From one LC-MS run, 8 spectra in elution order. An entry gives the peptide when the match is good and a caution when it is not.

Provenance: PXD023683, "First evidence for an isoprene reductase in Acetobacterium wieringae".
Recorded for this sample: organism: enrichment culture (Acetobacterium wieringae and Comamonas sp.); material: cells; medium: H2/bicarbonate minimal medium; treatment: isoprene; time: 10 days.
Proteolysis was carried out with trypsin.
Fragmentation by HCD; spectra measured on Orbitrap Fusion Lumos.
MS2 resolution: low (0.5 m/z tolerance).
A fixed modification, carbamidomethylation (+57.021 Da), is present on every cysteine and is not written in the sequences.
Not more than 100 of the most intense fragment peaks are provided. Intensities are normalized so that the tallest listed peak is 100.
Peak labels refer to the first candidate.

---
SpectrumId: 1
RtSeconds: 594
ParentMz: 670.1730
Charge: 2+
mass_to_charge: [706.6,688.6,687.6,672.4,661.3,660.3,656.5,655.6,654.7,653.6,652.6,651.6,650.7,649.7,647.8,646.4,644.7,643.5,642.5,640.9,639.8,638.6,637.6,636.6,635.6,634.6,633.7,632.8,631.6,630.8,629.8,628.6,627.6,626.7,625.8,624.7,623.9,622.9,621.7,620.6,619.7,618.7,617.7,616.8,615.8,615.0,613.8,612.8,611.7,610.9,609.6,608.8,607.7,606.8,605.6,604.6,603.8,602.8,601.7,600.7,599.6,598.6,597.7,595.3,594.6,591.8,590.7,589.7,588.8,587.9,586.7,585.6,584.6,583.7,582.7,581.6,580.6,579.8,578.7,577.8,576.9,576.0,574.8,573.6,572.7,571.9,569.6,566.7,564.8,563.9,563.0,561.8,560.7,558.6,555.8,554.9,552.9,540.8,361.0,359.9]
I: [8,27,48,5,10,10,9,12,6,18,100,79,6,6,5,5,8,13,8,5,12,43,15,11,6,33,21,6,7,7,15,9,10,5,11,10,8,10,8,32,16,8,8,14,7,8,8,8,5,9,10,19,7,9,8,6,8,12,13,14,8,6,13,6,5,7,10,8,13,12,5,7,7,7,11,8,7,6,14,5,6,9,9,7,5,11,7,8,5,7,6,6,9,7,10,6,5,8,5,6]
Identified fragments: none made
Top candidate: none found

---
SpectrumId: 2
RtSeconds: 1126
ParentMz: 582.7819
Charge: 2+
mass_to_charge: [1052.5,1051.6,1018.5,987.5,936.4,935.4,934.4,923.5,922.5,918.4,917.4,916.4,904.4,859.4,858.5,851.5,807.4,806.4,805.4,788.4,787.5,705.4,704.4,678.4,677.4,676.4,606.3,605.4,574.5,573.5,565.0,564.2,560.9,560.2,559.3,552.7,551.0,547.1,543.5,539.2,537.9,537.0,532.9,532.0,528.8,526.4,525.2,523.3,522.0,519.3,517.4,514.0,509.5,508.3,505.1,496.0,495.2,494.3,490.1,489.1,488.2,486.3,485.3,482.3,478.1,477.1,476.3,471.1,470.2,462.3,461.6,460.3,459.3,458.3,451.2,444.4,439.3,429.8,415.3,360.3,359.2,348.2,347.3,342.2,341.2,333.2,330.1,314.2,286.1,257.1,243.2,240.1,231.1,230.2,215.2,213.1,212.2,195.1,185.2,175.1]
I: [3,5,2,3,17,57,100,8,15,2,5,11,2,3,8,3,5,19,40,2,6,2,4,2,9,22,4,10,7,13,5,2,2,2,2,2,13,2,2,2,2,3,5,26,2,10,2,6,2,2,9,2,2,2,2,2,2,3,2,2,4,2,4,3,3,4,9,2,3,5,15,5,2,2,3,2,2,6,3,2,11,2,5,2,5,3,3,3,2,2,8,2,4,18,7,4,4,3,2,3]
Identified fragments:
175.1 y1 +R
347.3 y3 +TA
476.3 y4 +E
605.4 y5 +E
676.4 y6 +A
805.4 y7 +E
934.4 y8 +E
532.0 y9 2+ +K
230.2 b2 +TK
359.2 b3 +E
559.3 b5 +EA
787.5 y7-H2O
916.4 y8-H2O
212.2 b2-H2O
341.2 b3-H2O
470.2 b4-H2O
460.3 a4
573.5 p-H2O 2+
360.3 b3 M+1
477.1 y4 M+1
606.3 y5 M+1
677.4 y6 M+1
806.4 y7 M+1
935.4 y8 M+1
Top candidate: TKEEAEETAR isolated at M+1
ID confidence: fairly high
Could also be: none in contention
Calculated monoisotopic mass: 1162.5466 Da
Residues whose order the peaks leave open: T8-A9

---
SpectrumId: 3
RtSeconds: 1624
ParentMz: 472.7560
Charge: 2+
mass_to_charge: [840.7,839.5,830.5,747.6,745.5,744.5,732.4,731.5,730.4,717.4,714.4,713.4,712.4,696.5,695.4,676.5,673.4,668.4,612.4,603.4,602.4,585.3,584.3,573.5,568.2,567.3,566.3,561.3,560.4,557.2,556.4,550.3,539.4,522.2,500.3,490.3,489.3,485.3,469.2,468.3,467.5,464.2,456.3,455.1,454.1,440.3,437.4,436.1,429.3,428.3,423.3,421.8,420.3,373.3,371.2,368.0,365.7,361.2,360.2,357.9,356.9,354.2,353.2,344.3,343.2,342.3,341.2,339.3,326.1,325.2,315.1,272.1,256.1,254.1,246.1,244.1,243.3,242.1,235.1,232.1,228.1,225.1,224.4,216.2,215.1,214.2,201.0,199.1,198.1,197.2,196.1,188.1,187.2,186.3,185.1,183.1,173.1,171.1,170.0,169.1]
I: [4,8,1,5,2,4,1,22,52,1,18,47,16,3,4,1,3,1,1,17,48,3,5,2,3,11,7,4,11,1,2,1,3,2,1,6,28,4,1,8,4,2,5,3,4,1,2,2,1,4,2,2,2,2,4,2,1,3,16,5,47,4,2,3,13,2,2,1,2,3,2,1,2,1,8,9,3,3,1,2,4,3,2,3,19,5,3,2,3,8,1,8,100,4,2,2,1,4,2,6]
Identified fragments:
246.1 y2 +VK
360.2 y3 +N
489.3 y4 +E
602.4 y5 +L
730.4 y6 +Q
215.1 b2 +DV
456.3 b4 +QL
584.3 y5-H2O
712.4 y6-H2O
713.4 y6-NH3
356.9 y6-H2O 2+
197.2 b2-H2O
325.2 b3-H2O
567.3 b5-H2O
187.2 a2
428.3 a4
343.2 b3 or y3-NH3
361.2 y3 M+1
490.3 y4 M+1
603.4 y5 M+1
714.4 y6-NH3 M+1
731.5 y6 M+1
Top candidate: DVQLENVK
ID confidence: fairly high
Could also be: none in contention
Calculated monoisotopic mass: 943.4975 Da
Residues whose order the peaks leave open: D1-V2, V7-K8

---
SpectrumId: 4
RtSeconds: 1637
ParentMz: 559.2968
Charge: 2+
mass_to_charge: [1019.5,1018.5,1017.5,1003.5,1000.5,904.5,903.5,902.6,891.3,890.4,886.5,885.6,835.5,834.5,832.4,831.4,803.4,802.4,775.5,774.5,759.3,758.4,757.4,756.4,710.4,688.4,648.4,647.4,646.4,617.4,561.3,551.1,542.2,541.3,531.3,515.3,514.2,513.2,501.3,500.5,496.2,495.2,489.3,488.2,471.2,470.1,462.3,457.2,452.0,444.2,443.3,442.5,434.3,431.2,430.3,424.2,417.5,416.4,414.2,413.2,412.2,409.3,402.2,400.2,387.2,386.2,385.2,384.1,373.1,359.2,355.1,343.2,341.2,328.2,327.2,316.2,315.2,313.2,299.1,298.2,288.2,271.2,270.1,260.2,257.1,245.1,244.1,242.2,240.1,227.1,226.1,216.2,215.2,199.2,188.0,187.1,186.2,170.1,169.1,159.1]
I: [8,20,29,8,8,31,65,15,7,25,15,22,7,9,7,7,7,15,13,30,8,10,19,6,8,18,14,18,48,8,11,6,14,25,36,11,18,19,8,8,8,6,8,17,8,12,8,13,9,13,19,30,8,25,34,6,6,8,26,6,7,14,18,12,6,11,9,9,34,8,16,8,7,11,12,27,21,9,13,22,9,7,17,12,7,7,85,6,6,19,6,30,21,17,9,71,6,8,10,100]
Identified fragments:
359.2 y3 +AIR
488.2 y4 +E
617.4 y5 +E
688.4 y6 +A
802.4 y7 +N
903.5 y8 +T
215.2 b2 +TI
316.2 b3 +T
430.3 b4 +N
501.3 b5 +A
270.1 y2-H2O
341.2 y3-H2O
298.2 b3-H2O
412.2 b4-H2O
187.1 a2
288.2 y2 or a3
402.2 a4 or y7 2+
489.3 y4 M+1
803.4 y7 M+1
904.5 y8 M+1
Top candidate: TITNAEEAIR
ID confidence: high
Could also be: none in contention
Calculated monoisotopic mass: 1116.5775 Da
Residues whose order the peaks leave open: T1-I2, A8-R10

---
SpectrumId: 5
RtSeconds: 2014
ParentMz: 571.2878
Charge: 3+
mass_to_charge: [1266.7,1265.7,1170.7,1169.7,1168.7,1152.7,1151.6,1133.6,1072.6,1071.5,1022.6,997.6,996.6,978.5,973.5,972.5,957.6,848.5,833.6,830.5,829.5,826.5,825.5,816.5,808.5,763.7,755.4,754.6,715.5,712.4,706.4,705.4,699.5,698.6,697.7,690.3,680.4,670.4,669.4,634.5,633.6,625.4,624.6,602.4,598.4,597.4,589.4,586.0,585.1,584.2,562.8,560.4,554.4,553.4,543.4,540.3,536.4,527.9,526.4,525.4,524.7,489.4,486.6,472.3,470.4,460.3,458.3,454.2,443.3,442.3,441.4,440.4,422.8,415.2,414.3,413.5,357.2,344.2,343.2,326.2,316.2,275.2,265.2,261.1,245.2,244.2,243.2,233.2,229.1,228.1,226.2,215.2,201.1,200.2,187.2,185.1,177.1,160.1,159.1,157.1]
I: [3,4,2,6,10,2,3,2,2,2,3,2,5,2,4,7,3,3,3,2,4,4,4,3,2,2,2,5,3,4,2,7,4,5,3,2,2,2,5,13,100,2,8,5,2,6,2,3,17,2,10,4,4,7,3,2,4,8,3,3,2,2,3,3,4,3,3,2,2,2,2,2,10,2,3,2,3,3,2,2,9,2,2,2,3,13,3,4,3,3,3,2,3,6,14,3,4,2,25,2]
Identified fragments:
275.2 y3 +GAK
460.3 y5 +GQ
597.4 y6 +H
712.4 y7 +D
825.5 y8 +I
972.5 y9 +F
1071.5 y10 +V
1168.7 y11 +P
585.1 y11 2+
1265.7 y12 +P
633.6 y12 2+
422.8 y12 3+
187.2 b2 +SV
316.2 b3 +E
200.2 y2-H2O
624.6 y12-H2O 2+
159.1 a2
598.4 y6 M+1
973.5 y9 M+1
1072.6 y10 M+1
1169.7 y11 M+1
1266.7 y12 M+1
Top candidate: SVEMPPVFIDHGQGAK
ID confidence: high
Could also be: none in contention
Calculated monoisotopic mass: 1710.8399 Da
Residues whose order the peaks leave open: S1-V2, G12-Q13, G14-K16

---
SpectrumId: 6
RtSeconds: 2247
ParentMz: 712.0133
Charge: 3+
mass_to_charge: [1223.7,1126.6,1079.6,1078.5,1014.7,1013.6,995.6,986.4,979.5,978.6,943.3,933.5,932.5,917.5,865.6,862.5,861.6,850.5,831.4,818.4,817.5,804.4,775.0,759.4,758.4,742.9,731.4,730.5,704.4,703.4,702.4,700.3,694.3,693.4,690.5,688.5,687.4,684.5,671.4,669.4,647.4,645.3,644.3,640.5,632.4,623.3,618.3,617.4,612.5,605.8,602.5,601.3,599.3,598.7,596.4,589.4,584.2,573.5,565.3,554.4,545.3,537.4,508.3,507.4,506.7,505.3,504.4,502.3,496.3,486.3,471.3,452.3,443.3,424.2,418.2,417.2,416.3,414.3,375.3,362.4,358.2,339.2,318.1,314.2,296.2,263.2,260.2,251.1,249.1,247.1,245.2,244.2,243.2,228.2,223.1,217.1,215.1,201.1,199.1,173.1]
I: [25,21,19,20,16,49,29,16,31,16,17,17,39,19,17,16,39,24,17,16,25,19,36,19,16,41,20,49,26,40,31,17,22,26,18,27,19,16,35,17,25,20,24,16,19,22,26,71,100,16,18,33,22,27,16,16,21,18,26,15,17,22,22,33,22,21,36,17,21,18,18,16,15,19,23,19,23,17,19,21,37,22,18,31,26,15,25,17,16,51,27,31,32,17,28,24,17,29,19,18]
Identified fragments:
260.2 y2 +LK
375.3 y3 +D
504.4 y4 +E
617.4 y5 +I
730.5 y6 +I
861.6 y7 +M
932.5 y8 +A
817.5 y14 2+
251.1 b2 +YS
537.4 b9 2+
759.4 b13 2+
596.4 b5-H2O
618.3 y5 M+1
731.4 y6 M+1
862.5 y7 M+1
933.5 y8 M+1
Top candidate: YSSYLKDDTEAMIIEDLK
ID confidence: high
Could also be: none in contention
Calculated monoisotopic mass: 2133.0188 Da
Residues whose order the peaks leave open: Y1-S2, S3-Y4, L5-T9, L17-K18

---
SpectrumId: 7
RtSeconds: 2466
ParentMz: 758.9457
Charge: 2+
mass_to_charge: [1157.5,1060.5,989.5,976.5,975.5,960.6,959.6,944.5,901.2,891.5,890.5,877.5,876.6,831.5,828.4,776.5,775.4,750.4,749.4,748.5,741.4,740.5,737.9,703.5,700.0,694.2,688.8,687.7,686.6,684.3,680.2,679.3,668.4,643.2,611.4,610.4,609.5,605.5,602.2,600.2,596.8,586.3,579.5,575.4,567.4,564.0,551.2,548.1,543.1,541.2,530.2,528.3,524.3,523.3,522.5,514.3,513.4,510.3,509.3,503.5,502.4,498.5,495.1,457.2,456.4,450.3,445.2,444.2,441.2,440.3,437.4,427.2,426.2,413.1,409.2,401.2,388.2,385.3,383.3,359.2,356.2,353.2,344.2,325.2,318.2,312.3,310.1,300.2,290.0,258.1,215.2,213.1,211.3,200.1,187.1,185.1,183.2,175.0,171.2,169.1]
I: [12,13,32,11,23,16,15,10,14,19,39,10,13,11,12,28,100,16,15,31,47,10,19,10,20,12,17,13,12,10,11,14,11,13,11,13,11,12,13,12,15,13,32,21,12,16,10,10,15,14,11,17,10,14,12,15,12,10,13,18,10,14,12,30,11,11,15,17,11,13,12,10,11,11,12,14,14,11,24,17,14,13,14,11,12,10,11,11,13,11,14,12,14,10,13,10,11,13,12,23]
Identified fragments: none made
Top candidate: no confident match

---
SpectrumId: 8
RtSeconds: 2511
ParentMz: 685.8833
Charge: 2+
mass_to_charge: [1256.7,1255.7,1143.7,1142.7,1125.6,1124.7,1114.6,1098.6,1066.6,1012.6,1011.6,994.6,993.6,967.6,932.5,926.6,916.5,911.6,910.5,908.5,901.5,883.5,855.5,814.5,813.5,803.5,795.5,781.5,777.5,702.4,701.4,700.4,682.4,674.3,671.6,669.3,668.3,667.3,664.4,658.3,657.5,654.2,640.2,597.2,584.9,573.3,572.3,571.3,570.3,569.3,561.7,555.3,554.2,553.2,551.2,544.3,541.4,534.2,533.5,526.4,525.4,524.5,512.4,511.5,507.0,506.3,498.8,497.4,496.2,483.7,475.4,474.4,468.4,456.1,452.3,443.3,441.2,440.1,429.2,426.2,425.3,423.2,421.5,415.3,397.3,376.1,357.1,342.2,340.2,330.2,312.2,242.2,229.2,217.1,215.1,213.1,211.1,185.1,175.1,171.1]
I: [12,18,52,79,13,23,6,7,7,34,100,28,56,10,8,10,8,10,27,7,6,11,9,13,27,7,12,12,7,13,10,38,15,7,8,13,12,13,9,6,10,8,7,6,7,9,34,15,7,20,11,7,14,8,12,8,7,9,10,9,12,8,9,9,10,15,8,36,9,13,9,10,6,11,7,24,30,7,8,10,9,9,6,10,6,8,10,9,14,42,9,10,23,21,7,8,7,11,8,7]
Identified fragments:
229.2 y2 +IP
217.1 b2 +TD
330.2 b3 +L
443.3 b4 +L
571.3 b5 +K
781.5 b7 +PI
910.5 b8 +E
1011.6 b9 +T
1142.7 b10 +M
1255.7 b11 +I
211.1 y2-H2O
342.2 y3-H2O
312.2 b3-H2O
425.3 b4-H2O
993.6 b9-H2O
1124.7 b10-H2O
415.3 a4
1114.6 a10
911.6 b8 M+1
1012.6 b9 M+1
1143.7 b10 M+1
1256.7 b11 M+1
Top candidate: TDLLKPIETMIP
ID confidence: high
Could also be: none in contention
Calculated monoisotopic mass: 1369.7527 Da
Residues whose order the peaks leave open: T1-D2, P6-I7